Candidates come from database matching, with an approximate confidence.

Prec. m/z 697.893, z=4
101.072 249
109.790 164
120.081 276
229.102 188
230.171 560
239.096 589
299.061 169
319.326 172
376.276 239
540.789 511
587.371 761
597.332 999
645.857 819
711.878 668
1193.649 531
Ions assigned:
  376.276 y1
  587.371 y3
  540.789 b7^2
  1193.649 b8
  597.332 b8^2
  645.857 b9^2
  229.102 int. PM
  101.072 imm(Q)
  120.081 imm(F)
  230.171 tag ion
Matches:
1. [TMT6plex]-RVDFEGFLPMLQVVINNPNK[TMT6plex]	90%
Calculated monoisotopic mass: 2787.5511 Da
Intensity explained: 74%
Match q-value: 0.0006
Taxon: Danio rerio
Stretches of unproven order: R1-F7, M10-N17, P18-N19

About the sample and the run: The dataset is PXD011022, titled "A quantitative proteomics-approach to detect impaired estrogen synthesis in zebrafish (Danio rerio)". Source organism: Danio rerio. Sample conditions: material: testis; time: 21 days exposure. Proteolysis: trypsin. What were the spectra measured on? Q Exactive.